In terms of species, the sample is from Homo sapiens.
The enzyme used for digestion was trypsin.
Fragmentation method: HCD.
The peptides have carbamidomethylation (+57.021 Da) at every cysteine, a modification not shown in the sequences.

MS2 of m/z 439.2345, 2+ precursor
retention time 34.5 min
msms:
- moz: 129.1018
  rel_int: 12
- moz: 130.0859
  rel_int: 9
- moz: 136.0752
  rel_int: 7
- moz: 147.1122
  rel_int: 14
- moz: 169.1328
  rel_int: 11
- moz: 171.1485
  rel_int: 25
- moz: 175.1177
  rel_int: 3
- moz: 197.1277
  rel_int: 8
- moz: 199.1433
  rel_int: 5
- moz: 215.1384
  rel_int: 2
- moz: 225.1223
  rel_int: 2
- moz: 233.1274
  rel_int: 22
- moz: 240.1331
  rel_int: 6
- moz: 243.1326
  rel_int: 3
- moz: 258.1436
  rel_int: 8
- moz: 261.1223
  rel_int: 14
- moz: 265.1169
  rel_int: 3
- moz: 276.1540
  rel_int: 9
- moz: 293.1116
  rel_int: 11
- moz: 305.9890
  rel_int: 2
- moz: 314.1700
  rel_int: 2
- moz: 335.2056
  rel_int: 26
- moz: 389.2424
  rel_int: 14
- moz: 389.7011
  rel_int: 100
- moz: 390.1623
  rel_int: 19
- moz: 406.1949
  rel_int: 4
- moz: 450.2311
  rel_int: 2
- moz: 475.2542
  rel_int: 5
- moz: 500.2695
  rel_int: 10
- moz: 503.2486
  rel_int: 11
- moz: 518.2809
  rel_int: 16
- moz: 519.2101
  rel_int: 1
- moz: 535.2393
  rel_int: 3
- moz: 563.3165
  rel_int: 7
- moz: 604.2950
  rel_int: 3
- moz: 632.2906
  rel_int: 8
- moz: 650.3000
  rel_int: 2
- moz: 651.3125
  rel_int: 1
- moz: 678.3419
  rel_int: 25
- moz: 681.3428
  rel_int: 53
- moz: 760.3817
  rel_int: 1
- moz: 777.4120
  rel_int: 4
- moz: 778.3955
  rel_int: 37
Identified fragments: 147.11 [y1], 276.15 [y2], 389.24 [y3], 518.28 [y4], 681.34 [y5], 778.40 [y6], 389.70 [y6 2+], 197.13 [b2], 129.10 [y1-H2O], 130.09 [y1-NH3], 258.14 [y2-H2O], 500.27 [y4-H2O], 760.38 [y6-H2O], 169.13 [a2], 215.14 [int(EI-CO)], 225.12 [int(EI-H2O)], 233.13 [int(PY-CO)], 243.13 [int(EI)], 261.12 [int(PY)], 265.12 [int(YE-CO)], 293.11 [int(YE)], 390.16 [int(PYE)], 406.19 [int(YEI)], 503.25 [int(PYEI)], 535.24 [int(YEIQ(deam))], 632.29 [int(PYEIQ(deam))], 136.08 [Y immonium]
Sequences that fit:
* VPYEIQ(deam)K	0.99
Chemical formula: C41H64N8O13
Mass error: -5.5 ppm
Intensity explained: 78%
Protein match: N-myc-interactor (NMI, Q13287)
Measured neutral mass: 876.454 Da